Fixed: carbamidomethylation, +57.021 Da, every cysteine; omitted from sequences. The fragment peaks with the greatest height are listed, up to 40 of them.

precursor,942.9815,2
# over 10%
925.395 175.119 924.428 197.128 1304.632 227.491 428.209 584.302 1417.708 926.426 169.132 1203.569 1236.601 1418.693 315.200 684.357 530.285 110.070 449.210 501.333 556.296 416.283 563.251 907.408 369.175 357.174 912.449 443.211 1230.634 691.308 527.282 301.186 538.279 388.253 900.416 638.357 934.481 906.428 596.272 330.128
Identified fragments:
315.200: y3+
369.175: b4+
530.285: y5+
912.449: b9+
934.481: prec-NH3++
1203.569: y11+
1304.632: y12+
1417.708: y13+
Candidate peptides:
1) GDVPVLTTEDNTISQPAK [fairly high, 90%]
Modified residues: none; Elemental formula: C80H133N21O31; Error: +0.4 ppm; Matched intensity: 19%; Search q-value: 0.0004; Protein match: Metaxin (MTX3, A0AAA9RVH2); Organism: Bos taurus; Measured neutral mass: 1883.948 Da; Order not fixed by the main ion series: G1-P4, T8-E9, D10-I13, S14-Q15, P16-K18

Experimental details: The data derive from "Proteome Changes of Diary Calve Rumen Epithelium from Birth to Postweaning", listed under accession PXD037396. Sample organism: Bos taurus. Sample details: strain: Holstein; material: rumen epithelium. Cleaved with trypsin. Which instrument and fragmentation? Q Exactive HF and HCD.